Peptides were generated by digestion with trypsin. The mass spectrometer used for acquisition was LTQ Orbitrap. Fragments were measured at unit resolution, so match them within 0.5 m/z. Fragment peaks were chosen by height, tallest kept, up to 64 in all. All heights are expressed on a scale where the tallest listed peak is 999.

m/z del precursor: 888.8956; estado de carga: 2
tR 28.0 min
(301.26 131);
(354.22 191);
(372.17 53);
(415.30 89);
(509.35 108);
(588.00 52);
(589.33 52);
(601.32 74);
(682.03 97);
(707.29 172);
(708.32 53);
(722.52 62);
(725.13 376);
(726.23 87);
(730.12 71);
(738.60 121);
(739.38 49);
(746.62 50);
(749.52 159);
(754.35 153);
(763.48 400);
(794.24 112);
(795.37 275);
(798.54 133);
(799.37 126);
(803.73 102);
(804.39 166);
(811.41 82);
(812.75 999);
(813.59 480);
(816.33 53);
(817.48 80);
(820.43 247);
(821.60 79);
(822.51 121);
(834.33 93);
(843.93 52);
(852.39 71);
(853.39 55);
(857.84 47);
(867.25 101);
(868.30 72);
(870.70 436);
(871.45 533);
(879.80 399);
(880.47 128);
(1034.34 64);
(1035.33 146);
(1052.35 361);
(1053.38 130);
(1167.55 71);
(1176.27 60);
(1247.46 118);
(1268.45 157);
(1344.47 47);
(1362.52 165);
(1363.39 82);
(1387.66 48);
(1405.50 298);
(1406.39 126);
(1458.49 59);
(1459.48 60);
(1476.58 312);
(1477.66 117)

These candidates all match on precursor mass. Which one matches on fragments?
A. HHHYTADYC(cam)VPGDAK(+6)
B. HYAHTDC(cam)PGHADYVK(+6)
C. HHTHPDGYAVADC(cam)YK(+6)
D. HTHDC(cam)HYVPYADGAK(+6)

B: HYAHTDC(cam)PGHADYVK(+6). The counts of b and y ions that match are 3 for A, 20 for B, 5 for C and 2 for D.

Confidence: 99%
Fragment annotation: {"415.30": "y3", "601.32": "y5", "795.37": "y7", "1052.35": "y9", "1167.55": "y10", "1268.45": "y11", "1405.50": "y12", "1476.58": "y13", "820.43": "y14(2+)", "301.26": "b2", "372.17": "b3", "509.35": "b4", "725.13": "b6", "1176.27": "b10", "1247.46": "b11", "1362.52": "b12", "763.48": "b13(2+)", "812.75": "b14(2+)", "1034.34": "y9-18", "1035.33": "y9-17", "1387.66": "y12-18", "1458.49": "y13-18", "1459.48": "y13-17", "811.41": "y14-18(2+)", "354.22": "b3-18", "707.29": "b6-18", "867.25": "b7-18", "1344.47": "b12-18", "738.60": "y13(2+) or y6", "879.80": "prec-18(2+)", "708.32": "b6-18 13C", "726.23": "b6 13C", "868.30": "b7-18 13C", "1053.38": "y9 13C", "1363.39": "b12 13C", "1406.39": "y12 13C", "1477.66": "y13 13C"}